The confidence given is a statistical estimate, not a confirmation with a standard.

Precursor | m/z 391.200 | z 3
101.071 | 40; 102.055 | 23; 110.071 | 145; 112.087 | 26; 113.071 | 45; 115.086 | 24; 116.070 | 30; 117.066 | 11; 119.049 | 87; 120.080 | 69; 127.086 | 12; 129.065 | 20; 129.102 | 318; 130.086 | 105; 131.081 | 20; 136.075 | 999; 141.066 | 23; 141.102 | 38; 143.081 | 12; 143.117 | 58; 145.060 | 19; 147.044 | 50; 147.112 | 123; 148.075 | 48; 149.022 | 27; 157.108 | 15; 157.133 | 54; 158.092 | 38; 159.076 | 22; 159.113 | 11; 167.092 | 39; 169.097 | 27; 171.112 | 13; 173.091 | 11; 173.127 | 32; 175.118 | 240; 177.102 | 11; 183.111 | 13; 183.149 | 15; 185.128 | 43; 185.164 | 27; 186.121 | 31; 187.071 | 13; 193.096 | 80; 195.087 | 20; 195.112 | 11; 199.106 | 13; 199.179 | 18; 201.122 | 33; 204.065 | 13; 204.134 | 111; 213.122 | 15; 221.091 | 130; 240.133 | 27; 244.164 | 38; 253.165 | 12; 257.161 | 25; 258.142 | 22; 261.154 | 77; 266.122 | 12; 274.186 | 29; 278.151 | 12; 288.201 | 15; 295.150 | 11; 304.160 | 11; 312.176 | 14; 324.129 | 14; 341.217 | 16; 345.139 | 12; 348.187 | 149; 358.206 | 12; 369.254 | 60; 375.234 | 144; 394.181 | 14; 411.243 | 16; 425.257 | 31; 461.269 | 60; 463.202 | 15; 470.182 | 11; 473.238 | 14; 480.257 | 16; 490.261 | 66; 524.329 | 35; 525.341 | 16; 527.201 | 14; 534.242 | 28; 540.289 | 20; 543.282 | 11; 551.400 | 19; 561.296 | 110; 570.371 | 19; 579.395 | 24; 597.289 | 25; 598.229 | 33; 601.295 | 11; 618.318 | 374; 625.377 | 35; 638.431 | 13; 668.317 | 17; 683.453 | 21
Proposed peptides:
1) [Carbamidomethyl]-M[Oxidation]GHAGAIISGGK [tentative, 45%]
2) M[Oxidation]GH[Carbamidomethyl]AGAIISGGK [speculative, 25%]
Observed mass: 1170.578 Da
Fragment ions (best match):
| m/z | ion |
|---|---|
| 129.102 | y1-H2O |
| 348.187 | y4 |
| 110.071 | immonium H |
| 147.112 | y1 |
| 204.134 | y2 |
| 130.086 | y1-NH3 |
| 261.154 | y3 |
| 461.269 | y5 |
| 186.121 | y2-H2O |
| 534.242 | b6-CH4SO |
| 131.081 | y3++ |
| 463.202 | b5-CH4SO |
| 527.201 | b5 |
| 470.182 | b4 |

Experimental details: Protease for the digest: trypsin. Fragmentation was carried out by HCD, with Q Exactive HF as the instrument.